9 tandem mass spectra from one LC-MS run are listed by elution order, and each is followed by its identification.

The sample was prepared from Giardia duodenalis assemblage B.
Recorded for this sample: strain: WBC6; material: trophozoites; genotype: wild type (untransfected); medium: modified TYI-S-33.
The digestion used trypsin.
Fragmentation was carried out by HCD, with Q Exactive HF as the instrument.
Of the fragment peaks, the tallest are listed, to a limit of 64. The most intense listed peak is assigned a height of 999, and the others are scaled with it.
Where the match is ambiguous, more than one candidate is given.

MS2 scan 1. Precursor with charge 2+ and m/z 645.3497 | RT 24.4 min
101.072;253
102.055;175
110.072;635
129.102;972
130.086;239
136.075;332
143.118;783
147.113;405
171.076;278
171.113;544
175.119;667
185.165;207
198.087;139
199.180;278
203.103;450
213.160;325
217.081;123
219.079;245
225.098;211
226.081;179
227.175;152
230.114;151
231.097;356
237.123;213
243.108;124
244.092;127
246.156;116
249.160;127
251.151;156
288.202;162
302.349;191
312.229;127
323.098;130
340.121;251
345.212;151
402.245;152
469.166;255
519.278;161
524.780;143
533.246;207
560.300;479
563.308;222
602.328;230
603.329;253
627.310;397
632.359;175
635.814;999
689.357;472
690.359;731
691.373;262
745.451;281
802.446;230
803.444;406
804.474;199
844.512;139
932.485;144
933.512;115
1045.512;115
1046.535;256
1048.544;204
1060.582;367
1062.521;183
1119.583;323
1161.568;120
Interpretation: AVADELKSESLK (prob. 99%)
Formula: C55H96N14O21
Ions assigned:
102.055	E immonium
129.102	y(1)-H2O
130.086	y(1)-NH3
143.118	a(2)
147.113	y(1)
171.113	b(2)
524.780	y(9)^2+
560.300	y(10)^2+
563.308	y(5)
804.474	y(7)
933.512	y(8)
1048.544	y(9)
1119.583	y(10)

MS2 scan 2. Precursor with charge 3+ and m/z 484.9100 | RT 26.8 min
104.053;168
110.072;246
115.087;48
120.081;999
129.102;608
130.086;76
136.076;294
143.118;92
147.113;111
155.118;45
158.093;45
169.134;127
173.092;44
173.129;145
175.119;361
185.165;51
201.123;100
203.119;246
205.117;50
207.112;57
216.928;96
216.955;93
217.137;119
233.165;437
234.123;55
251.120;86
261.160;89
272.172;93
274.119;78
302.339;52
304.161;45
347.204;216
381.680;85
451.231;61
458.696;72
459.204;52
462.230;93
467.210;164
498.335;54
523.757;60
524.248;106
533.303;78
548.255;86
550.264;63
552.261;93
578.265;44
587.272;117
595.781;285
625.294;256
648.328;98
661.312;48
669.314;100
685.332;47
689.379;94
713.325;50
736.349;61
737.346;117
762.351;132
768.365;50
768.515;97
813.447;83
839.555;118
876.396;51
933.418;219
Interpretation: LMIKGDETNFER (prob. 90%)
Formula: C62H101N17O21S
Ions assigned:
104.053	M immonium
120.081	F immonium
158.093	y(1)-NH3
175.119	y(1)
217.137	a(2)
272.172	b(5)^2+
304.161	y(2)
451.231	y(3)
548.255	y(9)^2+
661.312	y(11)-H2O^2+
Apparently also in the isolation window: IFSGIGNHYDATR, 3+, precursor 484.24. Ions: b(2) 261.160, y(3) 347.204, y(4) 462.230, y(5) 625.294, y(6) 762.351, y(7) 876.396, y(8) 933.418

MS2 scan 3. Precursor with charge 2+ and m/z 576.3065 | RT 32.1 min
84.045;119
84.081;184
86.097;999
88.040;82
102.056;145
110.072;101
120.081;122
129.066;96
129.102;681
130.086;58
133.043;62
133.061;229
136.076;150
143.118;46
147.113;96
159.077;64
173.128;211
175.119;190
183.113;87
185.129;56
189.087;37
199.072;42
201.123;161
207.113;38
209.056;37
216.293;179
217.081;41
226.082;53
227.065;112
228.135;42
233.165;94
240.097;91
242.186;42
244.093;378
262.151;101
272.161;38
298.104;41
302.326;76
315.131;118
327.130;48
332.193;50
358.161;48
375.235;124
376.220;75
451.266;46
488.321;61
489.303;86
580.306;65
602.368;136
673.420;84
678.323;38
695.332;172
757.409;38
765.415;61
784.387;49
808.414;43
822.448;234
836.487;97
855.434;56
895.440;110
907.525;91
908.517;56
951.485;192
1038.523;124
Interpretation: LSEGYNILSR (prob. 99%)
Formula: C50H82N14O17
Ions assigned:
84.045	E-H2O immonium
86.097	L/I immonium
102.056	E immonium
136.076	Y immonium
173.128	a(2)
175.119	y(1)
183.113	b(2)-H2O
201.123	b(2)
262.151	y(2)
375.235	y(3)
488.321	y(4)
602.368	y(5)
765.415	y(6)
822.448	y(7)
951.485	y(8)
1038.523	y(9)
Apparently also in the isolation window: EQSIDEYLR, 2+, precursor 576.78. Ions: y(3) 451.266, y(4) 580.306, y(5) 695.332, y(6) 808.414

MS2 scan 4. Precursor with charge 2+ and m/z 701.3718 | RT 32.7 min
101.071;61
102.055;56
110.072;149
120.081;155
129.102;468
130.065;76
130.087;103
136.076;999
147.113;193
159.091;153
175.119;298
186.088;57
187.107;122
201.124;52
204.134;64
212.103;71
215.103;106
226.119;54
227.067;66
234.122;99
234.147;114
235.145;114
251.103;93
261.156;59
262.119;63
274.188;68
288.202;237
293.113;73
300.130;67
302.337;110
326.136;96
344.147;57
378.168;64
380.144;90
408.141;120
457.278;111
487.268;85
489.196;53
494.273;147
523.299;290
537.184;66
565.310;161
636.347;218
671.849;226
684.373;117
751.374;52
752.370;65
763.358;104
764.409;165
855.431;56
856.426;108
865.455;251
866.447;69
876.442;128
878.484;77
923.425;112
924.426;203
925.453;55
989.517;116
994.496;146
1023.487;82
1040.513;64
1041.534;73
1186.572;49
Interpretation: ANNLLISEDASVR (prob. 90%)
Formula: C58H100N18O22
Ions assigned:
102.055	E immonium
175.119	y(1)
186.088	b(2)
274.188	y(2)
300.130	b(3)
763.358	y(7)
876.442	y(8)

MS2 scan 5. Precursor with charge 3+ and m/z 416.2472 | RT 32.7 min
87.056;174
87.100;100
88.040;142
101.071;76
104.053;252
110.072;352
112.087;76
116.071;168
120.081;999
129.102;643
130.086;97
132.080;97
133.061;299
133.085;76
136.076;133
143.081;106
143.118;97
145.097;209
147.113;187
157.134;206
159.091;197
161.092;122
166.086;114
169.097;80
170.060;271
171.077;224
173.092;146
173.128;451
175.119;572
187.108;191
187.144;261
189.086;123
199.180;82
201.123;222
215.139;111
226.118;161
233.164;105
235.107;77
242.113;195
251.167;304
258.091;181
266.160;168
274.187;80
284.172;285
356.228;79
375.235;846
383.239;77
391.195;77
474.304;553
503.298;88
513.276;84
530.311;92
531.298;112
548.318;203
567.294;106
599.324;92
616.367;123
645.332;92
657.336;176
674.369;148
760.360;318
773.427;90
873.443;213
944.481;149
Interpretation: KNIFGNVVTVR (prob. 99%)
Formula: C56H95N17O15
Ions assigned:
87.056	N immonium
112.087	R-NH3 immonium
120.081	F immonium
175.119	y(1)
226.118	b(2)-NH3
274.187	y(2)
356.228	b(3)
375.235	y(3)
474.304	y(4)
503.298	b(4)
657.336	b(6)-NH3
773.427	b(7)
Apparently also in the isolation window: ISTAIDDFVHK, 3+, precursor 415.89. Ions: y(1) 147.113, b(2) 201.123, y(2) 284.172, y(3) 383.239, y(4) 530.311, y(5) 645.332, y(6) 760.360, y(7) 873.443, y(8) 944.481

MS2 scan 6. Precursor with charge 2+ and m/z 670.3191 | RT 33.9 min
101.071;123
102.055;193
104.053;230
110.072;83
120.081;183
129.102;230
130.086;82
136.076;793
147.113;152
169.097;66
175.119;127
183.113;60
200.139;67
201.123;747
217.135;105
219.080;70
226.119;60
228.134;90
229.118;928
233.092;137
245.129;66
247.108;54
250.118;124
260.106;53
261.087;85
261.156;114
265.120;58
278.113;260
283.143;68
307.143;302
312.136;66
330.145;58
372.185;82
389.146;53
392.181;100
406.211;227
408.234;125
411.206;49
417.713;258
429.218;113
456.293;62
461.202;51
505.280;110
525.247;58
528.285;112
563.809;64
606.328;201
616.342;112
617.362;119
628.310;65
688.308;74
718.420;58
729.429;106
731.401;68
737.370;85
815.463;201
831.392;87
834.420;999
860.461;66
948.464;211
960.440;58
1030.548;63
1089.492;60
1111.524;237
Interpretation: VEYNPMTVVC(+57.02)K (prob. 90%)
Formula: C58H94N14O18S2
Ions assigned:
102.055	E immonium
104.053	M immonium
129.102	y(1)-H2O
130.086	y(1)-NH3
136.076	Y immonium
147.113	y(1)
201.123	a(2)
229.118	b(2)
250.118	internal YN-CO
260.106	internal VC(+57.02)
278.113	internal YN
307.143	y(2)
312.136	internal PMT-H2O
330.145	internal PMT
392.181	b(3)
406.211	y(3)
417.713	y(7)^2+
429.218	internal PMTV
505.280	y(4)
528.285	internal PMTVV
606.328	y(5)
737.370	y(6)
834.420	y(7)
948.464	y(8)
1111.524	y(9)

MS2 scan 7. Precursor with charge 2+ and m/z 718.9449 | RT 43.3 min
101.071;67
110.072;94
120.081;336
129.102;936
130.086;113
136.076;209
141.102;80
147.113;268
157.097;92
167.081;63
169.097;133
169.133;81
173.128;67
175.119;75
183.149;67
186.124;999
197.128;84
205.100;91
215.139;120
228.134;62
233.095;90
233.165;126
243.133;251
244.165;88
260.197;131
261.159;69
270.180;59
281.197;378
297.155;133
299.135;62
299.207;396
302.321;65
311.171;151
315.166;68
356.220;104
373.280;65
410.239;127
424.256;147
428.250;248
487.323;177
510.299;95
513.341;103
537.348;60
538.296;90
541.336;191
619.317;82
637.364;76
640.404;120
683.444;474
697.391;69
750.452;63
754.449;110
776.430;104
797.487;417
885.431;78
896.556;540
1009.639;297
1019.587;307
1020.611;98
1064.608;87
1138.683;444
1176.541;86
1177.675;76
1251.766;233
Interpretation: GKIEIVNPVNLIK (prob. 99%)
Formula: C66H117N17O18
Ions assigned:
129.102	y(1)-H2O
130.086	y(1)-NH3
147.113	y(1)
169.097	b(2)-NH3
169.133	internal PV-CO
186.124	b(2)
197.128	internal PV
215.139	internal IE-CO
228.134	internal NL
243.133	internal IE
260.197	y(2)
281.197	b(3)-H2O
299.207	b(3)
311.171	internal VNP
356.220	internal IEI
373.280	y(3)
410.239	b(4)-H2O
424.256	internal IVNP
428.250	b(4)
487.323	y(4)
513.341	a(5)
541.336	b(5)
640.404	b(6)
683.444	y(6)
754.449	b(7)
797.487	y(7)
896.556	y(8)
1009.639	y(9)
1064.608	b(10)
1138.683	y(10)
1251.766	y(11)

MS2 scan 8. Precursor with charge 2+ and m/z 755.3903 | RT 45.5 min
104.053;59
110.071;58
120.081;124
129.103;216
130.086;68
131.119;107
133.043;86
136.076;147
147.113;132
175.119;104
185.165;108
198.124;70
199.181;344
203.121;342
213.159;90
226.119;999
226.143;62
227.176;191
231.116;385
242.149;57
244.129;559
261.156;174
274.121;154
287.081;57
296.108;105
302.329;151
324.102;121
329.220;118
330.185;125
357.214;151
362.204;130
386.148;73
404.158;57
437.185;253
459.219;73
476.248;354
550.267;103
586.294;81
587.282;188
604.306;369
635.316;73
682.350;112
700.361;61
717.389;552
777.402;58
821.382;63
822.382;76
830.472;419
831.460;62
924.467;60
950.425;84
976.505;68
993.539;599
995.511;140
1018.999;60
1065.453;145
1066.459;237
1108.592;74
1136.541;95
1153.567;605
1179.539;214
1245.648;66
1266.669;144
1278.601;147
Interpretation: GSVLC(+57.02)YLIQNTNK (prob. 98%)
Formula: C65H108N18O21S
Ions assigned:
129.103	y(1)-H2O
130.086	y(1)-NH3
133.043	C(cam) immonium
136.076	Y immonium
147.113	y(1)
185.165	internal VL-CO
199.181	internal LI-CO
213.159	internal VL
226.119	b(3)-H2O
227.176	internal LI
242.149	internal IQ
244.129	b(3)
261.156	y(2)
274.121	internal LC(+57.02)
296.108	internal C(+57.02)Y-CO
324.102	internal C(+57.02)Y
329.220	a(4)
357.214	b(4)
362.204	y(3)
437.185	internal LC(+57.02)Y
459.219	y(4)-NH3
476.248	y(4)
550.267	internal LC(+57.02)YL
586.294	y(5)-H2O
587.282	y(5)-NH3
604.306	y(5)
700.361	y(6)-NH3
717.389	y(6)
830.472	y(7)
976.505	y(8)-NH3
993.539	y(8)
1136.541	y(9)-NH3
1153.567	y(9)
Apparently also in the isolation window: MVVLDEADEMLSR, 2+, precursor 754.36. Ions: y(1) 175.119, b(2) 231.116, b(3) 330.185, y(5) 635.316, y(7) 821.382, y(8) 950.425, y(9) 1065.453

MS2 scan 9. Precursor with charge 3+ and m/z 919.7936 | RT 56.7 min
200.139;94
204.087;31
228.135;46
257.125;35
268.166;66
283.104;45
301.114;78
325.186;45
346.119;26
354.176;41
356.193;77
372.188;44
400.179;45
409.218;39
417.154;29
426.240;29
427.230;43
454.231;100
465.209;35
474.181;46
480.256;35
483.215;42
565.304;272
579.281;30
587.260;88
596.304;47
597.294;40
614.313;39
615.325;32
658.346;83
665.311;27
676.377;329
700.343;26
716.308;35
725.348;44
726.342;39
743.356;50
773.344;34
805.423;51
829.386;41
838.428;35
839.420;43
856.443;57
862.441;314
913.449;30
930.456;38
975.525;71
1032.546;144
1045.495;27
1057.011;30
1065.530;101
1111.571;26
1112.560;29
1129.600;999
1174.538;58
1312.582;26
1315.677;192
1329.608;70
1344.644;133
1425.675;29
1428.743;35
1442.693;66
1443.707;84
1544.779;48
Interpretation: EGNVTLELGC(+57.02)QQIWPGLGEPVASFR (prob. 99%)
Formula: C122H189N33O38S
Ions assigned:
257.125	internal QQ
268.166	internal PGL
283.104	b(3)-H2O
301.114	b(3)
325.186	internal PGLG
346.119	internal GC(+57.02)Q
372.188	a(4)
400.179	b(4)
409.218	y(3)
417.154	internal C(+57.02)QQ
454.231	internal PGLGE
480.256	y(4)
483.215	b(5)-H2O
565.304	y(11)^2+
596.304	b(6)-H2O
614.313	b(6)
658.346	y(12)^2+
676.377	y(6)
725.348	b(7)-H2O
743.356	b(7)
805.423	y(7)
838.428	b(8)-H2O
839.420	b(8)-NH3
856.443	b(8)
862.441	y(8)
975.525	y(9)
1032.546	y(10)
1129.600	y(11)
1312.582	b(12)-NH3
1315.677	y(12)
1329.608	b(12)
1425.675	b(13)-NH3
1442.693	b(13)
Apparently also in the isolation window: NLQATTPLNNFTVGIEDDVTHMSLK, 3+, precursor 920.13. Ions: b(2) 228.135, b(3) 356.193, b(4) 427.230, y(5) 615.325, y(9) 1045.495, y(10) 1174.538, y(12) 1344.644, y(13) 1443.707